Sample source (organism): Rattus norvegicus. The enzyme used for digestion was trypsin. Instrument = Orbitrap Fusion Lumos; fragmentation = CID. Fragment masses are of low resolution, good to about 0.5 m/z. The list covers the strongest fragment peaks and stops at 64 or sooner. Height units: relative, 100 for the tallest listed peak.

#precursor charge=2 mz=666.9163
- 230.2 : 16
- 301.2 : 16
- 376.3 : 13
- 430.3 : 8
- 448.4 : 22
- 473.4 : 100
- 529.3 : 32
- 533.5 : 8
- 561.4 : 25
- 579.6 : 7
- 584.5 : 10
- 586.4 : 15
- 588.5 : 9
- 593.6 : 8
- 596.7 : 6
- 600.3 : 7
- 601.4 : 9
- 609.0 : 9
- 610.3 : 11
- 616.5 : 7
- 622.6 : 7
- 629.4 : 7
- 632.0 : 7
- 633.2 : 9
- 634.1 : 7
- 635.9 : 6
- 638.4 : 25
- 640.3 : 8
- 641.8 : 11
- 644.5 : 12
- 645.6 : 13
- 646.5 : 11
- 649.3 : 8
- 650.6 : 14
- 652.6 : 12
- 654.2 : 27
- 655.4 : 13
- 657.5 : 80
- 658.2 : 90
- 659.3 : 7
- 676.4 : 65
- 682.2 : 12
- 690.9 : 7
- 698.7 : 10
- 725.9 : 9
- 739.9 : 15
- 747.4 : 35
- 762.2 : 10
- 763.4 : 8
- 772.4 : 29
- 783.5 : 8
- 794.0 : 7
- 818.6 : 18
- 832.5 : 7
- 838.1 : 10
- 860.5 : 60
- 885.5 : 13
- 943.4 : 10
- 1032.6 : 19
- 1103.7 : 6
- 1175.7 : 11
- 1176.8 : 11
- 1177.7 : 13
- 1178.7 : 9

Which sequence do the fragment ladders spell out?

For precursor m/z 666.9163 and charge 2+: neutral mass 1331.818 Da.

y ladder, read from the C-terminal end, beginning with water plus a proton (19.018):
y1 376.3: +357.3 = K(+229.16)
y2 473.4: +97.1 = P
y3 586.4: +113.0 = L/I
y4 657.5: +71.1 = A
y5 772.4: +114.9 = D
y6 885.5: +113.1 = L/I
y7 1032.6: +147.1 = F
From the final y ion to the whole peptide (MH+): 300.2 = A with the terminal +229.16

b fragments, read from the N-terminus, starting with one proton (1.007):
b1 301.2: +300.2 = A with the terminal +229.16
b2 448.4: +147.2 = F
b3 561.4: +113.0 = L/I
b4 676.4: +115.0 = D
b5 747.4: +71.0 = A
b6 860.5: +113.1 = L/I
Last b ion to MH+ minus water: 454.3 = tentatively K(+229.16) + P, order unknown

The sequence assigned to this spectrum is (tmt)-AFIDALPK(tmt), and its computed mass is 1331.822 Da. Note that the steps do not separate L from I.

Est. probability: 99%
Assigned peaks:
473.4	y2
658.2	precursor-H2O++
657.5	y4
676.4	b4
860.5	b6
747.4	b5
772.4	y5
561.4	b3
448.4	b2
1032.6	y7
301.2	b1
586.4	y3
376.3	y1
885.5	y6
430.3	b2-H2O
533.5	a3
832.5	a6